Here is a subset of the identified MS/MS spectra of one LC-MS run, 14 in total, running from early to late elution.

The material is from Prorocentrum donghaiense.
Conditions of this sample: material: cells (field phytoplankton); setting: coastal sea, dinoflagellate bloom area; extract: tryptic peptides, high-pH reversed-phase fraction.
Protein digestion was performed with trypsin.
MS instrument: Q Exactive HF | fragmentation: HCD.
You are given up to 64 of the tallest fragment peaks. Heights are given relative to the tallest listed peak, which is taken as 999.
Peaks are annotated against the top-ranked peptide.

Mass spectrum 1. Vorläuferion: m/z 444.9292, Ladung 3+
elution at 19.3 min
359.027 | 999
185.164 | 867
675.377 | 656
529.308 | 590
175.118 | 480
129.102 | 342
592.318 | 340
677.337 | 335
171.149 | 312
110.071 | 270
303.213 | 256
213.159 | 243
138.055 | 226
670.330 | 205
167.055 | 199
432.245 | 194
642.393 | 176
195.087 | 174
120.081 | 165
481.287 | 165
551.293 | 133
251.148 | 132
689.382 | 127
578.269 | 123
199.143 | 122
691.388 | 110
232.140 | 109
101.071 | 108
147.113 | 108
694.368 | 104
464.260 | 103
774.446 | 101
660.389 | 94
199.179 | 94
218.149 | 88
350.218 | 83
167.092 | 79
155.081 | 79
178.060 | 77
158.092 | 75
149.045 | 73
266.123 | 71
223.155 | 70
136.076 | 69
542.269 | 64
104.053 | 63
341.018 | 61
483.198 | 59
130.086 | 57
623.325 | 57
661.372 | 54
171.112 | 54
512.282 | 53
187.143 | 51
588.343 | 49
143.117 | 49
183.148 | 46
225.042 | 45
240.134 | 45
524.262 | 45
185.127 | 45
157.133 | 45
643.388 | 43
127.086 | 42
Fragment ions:
175.118: y1 +R
303.213: y2 +K
529.308: y4 +PE
642.393: y5 +L
251.148: b2 +HL
350.218: b3 +V
464.260: b4 +N
592.318: b5 +Q
691.388: b6 +V
158.092: y1-NH3
512.282: y4-NH3
223.155: a2
101.071: imm Q
110.071: imm H
Suggested sequence: HLVNQVLPEKR
P(correct): 0.99
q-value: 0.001

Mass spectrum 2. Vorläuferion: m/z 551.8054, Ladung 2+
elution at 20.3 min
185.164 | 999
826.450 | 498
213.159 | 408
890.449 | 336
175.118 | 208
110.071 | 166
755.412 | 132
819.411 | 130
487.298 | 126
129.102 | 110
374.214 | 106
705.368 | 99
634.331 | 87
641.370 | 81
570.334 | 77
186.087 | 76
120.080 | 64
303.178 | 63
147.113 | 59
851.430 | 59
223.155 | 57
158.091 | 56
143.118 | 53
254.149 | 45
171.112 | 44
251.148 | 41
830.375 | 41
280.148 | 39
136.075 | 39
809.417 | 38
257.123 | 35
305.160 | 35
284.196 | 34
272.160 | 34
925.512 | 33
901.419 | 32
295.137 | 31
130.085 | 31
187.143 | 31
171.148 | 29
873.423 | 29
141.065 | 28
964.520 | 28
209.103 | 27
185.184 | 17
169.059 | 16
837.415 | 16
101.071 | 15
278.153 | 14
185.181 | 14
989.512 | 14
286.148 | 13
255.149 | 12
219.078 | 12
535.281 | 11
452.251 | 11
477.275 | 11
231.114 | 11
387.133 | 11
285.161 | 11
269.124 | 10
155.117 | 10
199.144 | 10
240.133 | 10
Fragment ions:
175.118: y1 +R
303.178: y2 +Q
374.214: y3 +A
487.298: y4 +L
634.331: y5 +M[Oxidation]
705.368: y6 +A
819.411: y7 +N
890.449: y8 +A
989.512: y9 +V
213.159: b2 +LV
284.196: b3 +A
158.091: y1-NH3
286.148: y2-NH3
570.334: y5-CH4SO
641.370: y6-CH4SO
755.412: y7-CH4SO
826.450: y8-CH4SO
873.423: y8-NH3
925.512: y9-CH4SO
452.251: b5-NH3
185.164: a2
143.118: int. VA-CO
171.112: int. VA
186.087: int. AN
219.078: int. AM[Oxidation]
257.123: int. ANA
101.071: imm Q
Suggested sequence: LVANAM[Oxidation]LAQR
P(correct): 0.99
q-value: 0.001

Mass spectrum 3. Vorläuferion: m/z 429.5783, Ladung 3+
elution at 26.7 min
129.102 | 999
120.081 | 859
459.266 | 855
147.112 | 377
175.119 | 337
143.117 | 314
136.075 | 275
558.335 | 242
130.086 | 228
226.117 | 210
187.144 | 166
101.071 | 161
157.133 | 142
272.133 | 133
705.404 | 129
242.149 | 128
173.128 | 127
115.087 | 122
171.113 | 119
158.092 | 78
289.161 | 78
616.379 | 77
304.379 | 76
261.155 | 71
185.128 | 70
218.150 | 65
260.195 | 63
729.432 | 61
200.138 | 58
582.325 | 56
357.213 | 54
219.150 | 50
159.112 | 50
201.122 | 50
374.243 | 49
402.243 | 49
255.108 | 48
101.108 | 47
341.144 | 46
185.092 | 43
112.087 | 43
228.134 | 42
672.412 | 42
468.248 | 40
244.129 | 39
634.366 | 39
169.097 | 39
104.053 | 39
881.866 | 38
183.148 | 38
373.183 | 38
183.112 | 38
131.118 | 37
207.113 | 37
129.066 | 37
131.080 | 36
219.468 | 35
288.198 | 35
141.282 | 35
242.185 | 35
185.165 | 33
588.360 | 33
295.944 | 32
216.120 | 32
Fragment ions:
175.119: y1 +R
289.161: y2 +N
402.243: y3 +I
459.266: y4 +G
558.335: y5 +V
705.404: y6 +F
242.185: b2 +LK
357.213: b3 +D
582.325: b5 +PQ
158.092: y1-NH3
272.133: y2-NH3
341.144: int. DPQ
101.071: imm Q
101.108: imm K
112.087: imm R-NH3
120.081: imm F
Suggested sequence: LKDPQFVGINR
P(correct): 0.99
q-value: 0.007

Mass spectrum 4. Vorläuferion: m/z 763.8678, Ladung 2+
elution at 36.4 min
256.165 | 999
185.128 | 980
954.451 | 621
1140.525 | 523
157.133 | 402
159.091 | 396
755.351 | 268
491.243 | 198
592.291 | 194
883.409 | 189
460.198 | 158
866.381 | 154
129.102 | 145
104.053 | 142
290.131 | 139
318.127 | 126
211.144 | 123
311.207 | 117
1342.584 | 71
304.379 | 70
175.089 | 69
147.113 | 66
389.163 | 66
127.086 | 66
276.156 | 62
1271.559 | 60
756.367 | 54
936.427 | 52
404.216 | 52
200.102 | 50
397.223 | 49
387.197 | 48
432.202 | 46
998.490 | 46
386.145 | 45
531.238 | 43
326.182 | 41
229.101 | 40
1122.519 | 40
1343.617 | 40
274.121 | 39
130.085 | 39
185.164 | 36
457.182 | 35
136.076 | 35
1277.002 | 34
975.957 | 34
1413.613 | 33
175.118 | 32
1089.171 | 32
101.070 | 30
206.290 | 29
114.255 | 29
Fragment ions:
147.113: y1 +K
276.156: y2 +E
404.216: y3 +Q
491.243: y4 +S
592.291: y5 +T
755.351: y6 +Y
883.409: y7 +Q
954.451: y8 +A
1140.525: y9 +W
1271.559: y10 +M
1342.584: y11 +A
185.128: b2 +IA
256.165: b3 +A
129.102: y1-H2O
130.085: y1-NH3
866.381: y7-NH3
936.427: y8-H2O
1122.519: y9-H2O
157.133: a2
200.102: int. AQ
274.121: int. AAM
290.131: int. MW-CO
318.127: int. MW
389.163: int. AMW
460.198: int. AAMW
101.070: imm Q
104.053: imm M
136.076: imm Y
159.091: imm W
Suggested sequence: IAAMWAQYTSQEK
P(correct): 0.99
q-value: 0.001

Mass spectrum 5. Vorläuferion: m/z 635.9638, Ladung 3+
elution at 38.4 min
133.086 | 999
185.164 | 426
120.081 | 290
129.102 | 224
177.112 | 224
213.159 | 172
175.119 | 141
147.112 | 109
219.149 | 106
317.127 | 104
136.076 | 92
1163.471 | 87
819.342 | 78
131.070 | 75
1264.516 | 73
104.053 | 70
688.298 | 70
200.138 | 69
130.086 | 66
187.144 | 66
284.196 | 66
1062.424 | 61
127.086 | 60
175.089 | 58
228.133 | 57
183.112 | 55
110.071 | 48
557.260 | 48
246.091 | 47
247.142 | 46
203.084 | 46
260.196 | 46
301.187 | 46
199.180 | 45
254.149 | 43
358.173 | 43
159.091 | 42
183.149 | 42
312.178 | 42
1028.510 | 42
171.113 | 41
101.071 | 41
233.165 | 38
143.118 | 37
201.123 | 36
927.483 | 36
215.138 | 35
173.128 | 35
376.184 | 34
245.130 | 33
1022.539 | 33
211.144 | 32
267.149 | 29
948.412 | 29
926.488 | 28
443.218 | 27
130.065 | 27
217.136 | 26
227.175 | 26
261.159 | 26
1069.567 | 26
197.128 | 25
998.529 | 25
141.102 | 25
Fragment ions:
175.119: y1 +R
312.178: y2 +H
443.218: y3 +M
557.260: y4 +N
688.298: y5 +M
819.342: y6 +M
1062.424: y8 +NE
1163.471: y9 +T
1264.516: y10 +T
213.159: b2 +LV
284.196: b3 +A
185.164: a2
317.127: int. AMN
104.053: imm M
110.071: imm H
Suggested sequence: LVAMNLTTNEMMNMHR
P(correct): 0.99
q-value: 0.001

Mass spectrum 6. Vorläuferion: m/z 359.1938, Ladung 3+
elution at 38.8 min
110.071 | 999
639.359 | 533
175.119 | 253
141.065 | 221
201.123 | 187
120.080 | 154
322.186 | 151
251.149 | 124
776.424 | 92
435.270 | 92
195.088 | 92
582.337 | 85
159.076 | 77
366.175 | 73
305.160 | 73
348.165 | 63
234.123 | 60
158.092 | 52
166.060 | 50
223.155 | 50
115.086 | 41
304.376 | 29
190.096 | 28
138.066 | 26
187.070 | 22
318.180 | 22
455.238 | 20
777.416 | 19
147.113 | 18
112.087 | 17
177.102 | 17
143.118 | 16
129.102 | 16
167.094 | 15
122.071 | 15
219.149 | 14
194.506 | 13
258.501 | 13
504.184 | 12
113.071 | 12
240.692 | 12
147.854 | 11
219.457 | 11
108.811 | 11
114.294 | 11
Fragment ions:
175.119: y1 +R
322.186: y2 +F
435.270: y3 +L
582.337: y4 +F
639.359: y5 +G
776.424: y6 +H
187.070: b2 +AD
158.092: y1-NH3
305.160: y2-NH3
159.076: a2
167.094: int. HG-CO
195.088: int. HG
223.155: int. LH-CO
251.149: int. LH
318.180: int. GFL
366.175: int. DLH
455.238: int. LHGF
110.071: imm H
112.087: imm R-NH3
120.080: imm F
Suggested sequence: ADLHGFLFR
P(correct): 0.99
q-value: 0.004

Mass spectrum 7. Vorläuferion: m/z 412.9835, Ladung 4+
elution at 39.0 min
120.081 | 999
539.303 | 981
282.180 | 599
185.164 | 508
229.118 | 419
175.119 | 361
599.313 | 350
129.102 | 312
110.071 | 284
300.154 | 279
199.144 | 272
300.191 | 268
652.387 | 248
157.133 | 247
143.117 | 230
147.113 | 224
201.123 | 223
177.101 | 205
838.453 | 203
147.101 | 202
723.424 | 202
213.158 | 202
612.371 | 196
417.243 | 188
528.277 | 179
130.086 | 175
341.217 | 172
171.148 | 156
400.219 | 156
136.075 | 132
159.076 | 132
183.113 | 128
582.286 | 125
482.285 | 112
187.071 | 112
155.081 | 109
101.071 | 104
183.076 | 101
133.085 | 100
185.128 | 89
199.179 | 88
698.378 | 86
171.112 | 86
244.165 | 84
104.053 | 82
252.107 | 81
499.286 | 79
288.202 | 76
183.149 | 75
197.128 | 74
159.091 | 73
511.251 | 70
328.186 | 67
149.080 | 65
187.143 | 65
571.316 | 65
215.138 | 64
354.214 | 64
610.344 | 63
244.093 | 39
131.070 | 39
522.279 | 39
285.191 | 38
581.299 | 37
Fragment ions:
175.119: y1 +R
288.202: y2 +I
482.285: y4 +GH
539.303: y5 +G
652.387: y6 +I
723.424: y7 +A
838.453: y8 +D
285.191: b3 +KGV
400.219: b4 +D
528.277: b5 +Q
599.313: b6 +A
698.378: b7 +V
522.279: y5-NH3
511.251: b5-NH3
581.299: b6-H2O
582.286: b6-NH3
571.316: a6
252.107: int. GGH
300.154: int. LDA
328.186: int. VLD
101.071: imm Q
110.071: imm H
Suggested sequence: KGVDQAVLDAIGGHIR
P(correct): 0.99
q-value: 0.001

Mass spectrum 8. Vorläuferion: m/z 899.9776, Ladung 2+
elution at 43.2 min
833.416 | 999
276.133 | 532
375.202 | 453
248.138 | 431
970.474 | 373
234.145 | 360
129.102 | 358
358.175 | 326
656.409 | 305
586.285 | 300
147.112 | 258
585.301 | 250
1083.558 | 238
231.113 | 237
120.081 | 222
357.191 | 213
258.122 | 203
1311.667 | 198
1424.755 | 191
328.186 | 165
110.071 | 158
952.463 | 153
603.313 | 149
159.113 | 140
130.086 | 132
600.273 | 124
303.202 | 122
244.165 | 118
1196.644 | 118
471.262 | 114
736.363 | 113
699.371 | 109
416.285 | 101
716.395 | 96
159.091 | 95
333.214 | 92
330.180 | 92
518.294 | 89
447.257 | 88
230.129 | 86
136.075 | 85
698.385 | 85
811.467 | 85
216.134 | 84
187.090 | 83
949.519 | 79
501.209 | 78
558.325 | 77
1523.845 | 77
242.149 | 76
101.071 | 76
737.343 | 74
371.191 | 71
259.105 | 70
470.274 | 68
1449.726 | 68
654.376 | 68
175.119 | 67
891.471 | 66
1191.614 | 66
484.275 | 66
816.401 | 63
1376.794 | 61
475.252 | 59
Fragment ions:
147.112: y1 +K
234.145: y2 +S
333.214: y3 +V
447.257: y4 +N
518.294: y5 +A
736.363: y7 +SM
833.416: y8 +P
970.474: y9 +H
1083.558: y10 +I
1196.644: y11 +I
1311.667: y12 +D
1424.755: y13 +L
276.133: b2 +QF
375.202: b3 +V
603.313: b5 +LD
716.395: b6 +I
129.102: y1-H2O
130.086: y1-NH3
216.134: y2-H2O
952.463: y9-H2O
258.122: b2-H2O
259.105: b2-NH3
357.191: b3-H2O
358.175: b3-NH3
470.274: b4-H2O
471.262: b4-NH3
585.301: b5-H2O
586.285: b5-NH3
698.385: b6-H2O
699.371: b6-NH3
811.467: b7-H2O
949.519: b8-NH3
1449.726: b13-NH3
101.071: a1
248.138: a2
891.471: p-NH3++
328.186: int. VLD
475.252: int. FVLD
501.209: int. PSMAN
110.071: imm H
120.081: imm F
Suggested sequence: QFVLDIIHPSMANVSK
P(correct): 0.99
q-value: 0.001

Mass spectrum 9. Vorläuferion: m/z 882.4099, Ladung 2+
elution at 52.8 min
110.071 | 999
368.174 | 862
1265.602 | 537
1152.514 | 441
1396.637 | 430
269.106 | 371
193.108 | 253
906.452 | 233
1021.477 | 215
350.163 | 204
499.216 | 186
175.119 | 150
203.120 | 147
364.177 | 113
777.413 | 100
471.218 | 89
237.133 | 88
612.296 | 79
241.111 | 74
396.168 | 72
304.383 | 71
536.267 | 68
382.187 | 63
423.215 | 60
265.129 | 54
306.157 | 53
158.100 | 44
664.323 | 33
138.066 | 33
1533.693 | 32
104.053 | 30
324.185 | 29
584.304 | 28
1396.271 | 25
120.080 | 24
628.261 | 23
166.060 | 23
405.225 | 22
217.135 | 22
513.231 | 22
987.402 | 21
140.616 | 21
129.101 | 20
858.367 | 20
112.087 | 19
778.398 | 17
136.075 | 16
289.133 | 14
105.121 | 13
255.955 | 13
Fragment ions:
175.119: y1 +R
306.157: y2 +M
405.225: y3 +V
536.267: y4 +M
664.323: y5 +Q
777.413: y6 +L
906.452: y7 +E
1021.477: y8 +D
1152.514: y9 +M
1265.602: y10 +L
1396.637: y11 +M
1533.693: y12 +H
368.174: b3 +MVH
499.216: b4 +M
612.296: b5 +L
858.367: b7 +MD
987.402: b8 +E
289.133: y2-NH3
350.163: b3-H2O
203.120: a2
471.218: a4
584.304: a5
237.133: int. VH
241.111: int. HM-CO
269.106: int. HM
382.187: int. HML
513.231: int. HMLM
104.053: imm M
110.071: imm H
112.087: imm R-NH3
Suggested sequence: MVHMLMDELQMVMR
P(correct): 0.99
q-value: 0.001

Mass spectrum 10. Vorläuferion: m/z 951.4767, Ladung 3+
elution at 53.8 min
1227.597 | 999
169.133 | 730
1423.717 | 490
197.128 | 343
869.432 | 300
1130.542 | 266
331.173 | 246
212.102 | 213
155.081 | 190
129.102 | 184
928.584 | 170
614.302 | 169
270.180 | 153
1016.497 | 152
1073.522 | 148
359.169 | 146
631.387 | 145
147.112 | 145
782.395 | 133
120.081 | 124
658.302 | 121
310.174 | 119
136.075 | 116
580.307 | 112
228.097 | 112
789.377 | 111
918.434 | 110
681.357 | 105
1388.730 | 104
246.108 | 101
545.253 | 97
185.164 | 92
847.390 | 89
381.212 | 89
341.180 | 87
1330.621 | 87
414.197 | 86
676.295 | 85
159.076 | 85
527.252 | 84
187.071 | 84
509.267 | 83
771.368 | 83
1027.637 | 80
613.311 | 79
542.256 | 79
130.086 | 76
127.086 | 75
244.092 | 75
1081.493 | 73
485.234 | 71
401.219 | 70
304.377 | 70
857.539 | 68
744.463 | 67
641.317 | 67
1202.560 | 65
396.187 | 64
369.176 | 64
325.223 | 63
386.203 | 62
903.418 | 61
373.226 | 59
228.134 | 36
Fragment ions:
147.112: y1 +K
310.174: y2 +Y
381.212: y3 +A
509.267: y4 +Q
580.307: y5 +A
681.357: y6 +T
341.180: y6++
782.395: y7 +T
869.432: y8 +S
1073.522: y10 +GF
1130.542: y11 +G
1227.597: y12 +P
614.302: y12++
1423.717: y14 +PV
159.076: b2 +SA
246.108: b3 +S
545.253: b6 +LGE
676.295: b7 +M
789.377: b8 +I
903.418: b10 +GG
1016.497: b11 +L
1202.560: b13 +AD
1330.621: b15 +AG
129.102: y1-H2O
130.086: y1-NH3
228.097: b3-H2O
771.368: b8-H2O
127.086: int. PG-CO
155.081: int. PG
169.133: int. VP-CO
187.071: int. GE
197.128: int. VP
212.102: int. PGG
228.134: int. IGG
244.092: int. DAG
359.169: int. PGGF
120.081: imm F
136.075: imm Y
Suggested sequence: SASLGEMIGGLADAGVPVPGGFSTTAQAYK
P(correct): 0.99
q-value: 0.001

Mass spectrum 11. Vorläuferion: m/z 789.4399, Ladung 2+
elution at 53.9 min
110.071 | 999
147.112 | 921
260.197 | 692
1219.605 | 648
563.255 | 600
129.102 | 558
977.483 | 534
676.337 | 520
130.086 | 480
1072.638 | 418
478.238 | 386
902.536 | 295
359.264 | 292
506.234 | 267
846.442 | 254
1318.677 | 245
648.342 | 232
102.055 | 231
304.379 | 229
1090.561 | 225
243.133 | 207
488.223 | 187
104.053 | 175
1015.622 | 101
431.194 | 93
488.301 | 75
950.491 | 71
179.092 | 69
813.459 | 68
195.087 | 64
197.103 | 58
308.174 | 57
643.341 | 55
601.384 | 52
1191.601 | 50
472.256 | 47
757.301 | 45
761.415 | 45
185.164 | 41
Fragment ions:
147.112: y1 +K
260.197: y2 +I
359.264: y3 +V
488.301: y4 +E
601.384: y5 +L
902.536: y8 +IGM
1015.622: y9 +I
1072.638: y10 +G
506.234: b5
563.255: b6 +G
676.337: b7 +I
846.442: b9 +IG
977.483: b10 +M
1090.561: b11 +L
1219.605: b12 +E
1318.677: b13 +V
129.102: y1-H2O
130.086: y1-NH3
488.223: b5-H2O
478.238: a5
648.342: a7
195.087: int. HG
243.133: int. LE
431.194: int. GMLE
102.055: imm E
104.053: imm M
110.071: imm H
Suggested sequence: [Gln->pyro-Glu]-QVASHGIIGMLEVIK
P(correct): 0.99
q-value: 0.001

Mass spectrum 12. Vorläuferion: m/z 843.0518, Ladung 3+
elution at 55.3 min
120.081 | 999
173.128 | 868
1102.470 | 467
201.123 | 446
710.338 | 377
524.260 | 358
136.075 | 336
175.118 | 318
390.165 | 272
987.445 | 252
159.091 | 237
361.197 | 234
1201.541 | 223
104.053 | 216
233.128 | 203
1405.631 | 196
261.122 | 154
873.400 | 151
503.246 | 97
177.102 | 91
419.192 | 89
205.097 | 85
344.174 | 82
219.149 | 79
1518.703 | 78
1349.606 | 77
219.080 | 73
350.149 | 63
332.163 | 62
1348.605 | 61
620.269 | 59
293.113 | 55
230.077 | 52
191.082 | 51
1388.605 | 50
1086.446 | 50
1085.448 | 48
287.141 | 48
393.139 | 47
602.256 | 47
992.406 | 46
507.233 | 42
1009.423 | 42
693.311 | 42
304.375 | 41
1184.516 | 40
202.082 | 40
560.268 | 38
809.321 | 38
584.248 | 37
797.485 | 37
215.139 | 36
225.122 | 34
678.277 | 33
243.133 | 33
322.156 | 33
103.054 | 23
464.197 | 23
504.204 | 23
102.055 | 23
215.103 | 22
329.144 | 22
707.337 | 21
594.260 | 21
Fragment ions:
175.118: y1 +R
361.197: y2 +W
524.260: y3 +Y
710.338: y4 +W
873.400: y5 +Y
987.445: y6 +N
1102.470: y7 +D
1201.541: y8 +V
1348.605: y9 +F
1405.631: y10 +G
1518.703: y11 +L
201.123: b2 +SL
332.163: b3 +M
419.192: b4 +S
620.269: b6 +SN
1009.423: b9 +PYE
344.174: y2-NH3
507.233: y3-NH3
693.311: y4-NH3
1085.448: y7-NH3
1184.516: y8-NH3
1388.605: y10-NH3
602.256: b6-H2O
992.406: b9-NH3
173.128: a2
177.102: int. GF-CO
191.082: int. MS-CO
202.082: int. SN
205.097: int. GF
215.103: int. VD
215.139: int. EL-CO
219.080: int. MS
225.122: int. EL-H2O
230.077: int. DN
233.128: int. PY-CO
243.133: int. EL
261.122: int. PY
293.113: int. YE
322.156: int. YW-CO
329.144: int. VDN
350.149: int. YW
390.165: int. PYE
393.139: int. DNY
503.246: int. PYEL
504.204: int. NPYE
560.268: int. PYELG
707.337: int. PYELGF
102.055: imm E
104.053: imm M
120.081: imm F
136.075: imm Y
159.091: imm W
1086.446: y7-NH3 iso1
1349.606: y9 iso1
Suggested sequence: SLMSSNPYELGFVDNYWYWR
P(correct): 0.99
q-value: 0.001

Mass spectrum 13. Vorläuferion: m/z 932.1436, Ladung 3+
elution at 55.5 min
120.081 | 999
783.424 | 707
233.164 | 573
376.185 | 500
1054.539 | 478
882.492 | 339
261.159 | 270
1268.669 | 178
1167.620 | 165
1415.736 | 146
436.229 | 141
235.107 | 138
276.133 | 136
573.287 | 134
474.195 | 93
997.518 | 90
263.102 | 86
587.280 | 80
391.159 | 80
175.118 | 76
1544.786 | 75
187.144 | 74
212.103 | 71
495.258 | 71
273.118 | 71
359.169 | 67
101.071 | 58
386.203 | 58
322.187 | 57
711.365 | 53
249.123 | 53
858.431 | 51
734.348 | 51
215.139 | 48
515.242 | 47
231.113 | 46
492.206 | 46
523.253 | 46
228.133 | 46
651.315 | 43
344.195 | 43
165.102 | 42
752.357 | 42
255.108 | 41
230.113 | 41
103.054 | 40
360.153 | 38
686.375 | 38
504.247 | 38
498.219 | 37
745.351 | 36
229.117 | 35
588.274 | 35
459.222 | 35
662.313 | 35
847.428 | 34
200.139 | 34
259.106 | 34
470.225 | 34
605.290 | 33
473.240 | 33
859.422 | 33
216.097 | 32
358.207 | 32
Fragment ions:
175.118: y1 +R
322.187: y2 +F
436.229: y3 +N
573.287: y4 +H
686.375: y5 +L
783.424: y6 +P
882.492: y7 +V
997.518: y8 +D
1054.539: y9 +G
1167.620: y10 +I
1268.669: y11 +T
1415.736: y12 +F
1544.786: y13 +E
261.159: b2 +FL
376.185: b3 +D
523.253: b4 +F
651.315: b5 +Q
752.357: b6 +T
734.348: b6-H2O
847.428: b7-H2O
233.164: a2
495.258: a4
187.144: int. TI-CO
200.139: int. NL-CO
212.103: int. QT-H2O
215.139: int. TI
216.097: int. TN
228.133: int. NL
229.117: int. LD
230.113: int. QT
231.113: int. FT-H2O
235.107: int. DF-CO
249.123: int. FT
255.108: int. GTN-H2O
263.102: int. DF
273.118: int. GTN
276.133: int. FQ
386.203: int. IGTN
391.159: int. DFQ
492.206: int. DFQT
504.247: int. LDFQ
101.071: imm Q
120.081: imm F
Suggested sequence: FLDFQTIGTNLEFTIGDVPLHNFR
P(correct): 0.99
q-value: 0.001

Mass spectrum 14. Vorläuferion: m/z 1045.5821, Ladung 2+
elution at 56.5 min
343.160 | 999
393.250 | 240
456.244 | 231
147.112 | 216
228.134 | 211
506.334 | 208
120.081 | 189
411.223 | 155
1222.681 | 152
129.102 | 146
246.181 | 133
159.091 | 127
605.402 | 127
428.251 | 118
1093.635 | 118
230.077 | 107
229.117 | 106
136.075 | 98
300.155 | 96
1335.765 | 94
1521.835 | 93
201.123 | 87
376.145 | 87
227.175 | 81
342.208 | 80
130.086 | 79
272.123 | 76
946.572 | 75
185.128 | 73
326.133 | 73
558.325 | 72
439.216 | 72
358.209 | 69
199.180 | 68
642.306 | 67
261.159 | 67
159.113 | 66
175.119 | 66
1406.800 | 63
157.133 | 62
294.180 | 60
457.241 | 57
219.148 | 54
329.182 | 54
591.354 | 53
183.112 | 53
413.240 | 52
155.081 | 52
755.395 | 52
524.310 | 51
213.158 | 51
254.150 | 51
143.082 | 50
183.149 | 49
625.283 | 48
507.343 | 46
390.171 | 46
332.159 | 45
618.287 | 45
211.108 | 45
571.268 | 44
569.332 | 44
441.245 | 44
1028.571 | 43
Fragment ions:
147.112: y1 +K
246.181: y2 +V
393.250: y3 +F
506.334: y4 +I
605.402: y5 +V
946.572: y8 +NQV
1093.635: y9 +F
1222.681: y10 +E
1335.765: y11 +L
1406.800: y12 +A
1521.835: y13 +D
228.134: b2 +LN
343.160: b3 +D
456.244: b4 +L
569.332: b5 +L
755.395: b7 +DA
129.102: y1-H2O
130.086: y1-NH3
211.108: b2-NH3
326.133: b3-NH3
439.216: b4-NH3
428.251: a4
157.133: int. AL-CO
185.128: int. AL
199.180: int. LL-CO
201.123: int. DL-CO
213.158: int. VI
227.175: int. LL
229.117: int. DL
230.077: int. ND
261.159: int. IF
300.155: int. LDA
413.240: int. LLDA
441.245: int. NQVV
120.081: imm F
Suggested sequence: LNDLLDALEFNQVVIFVK
P(correct): 0.99
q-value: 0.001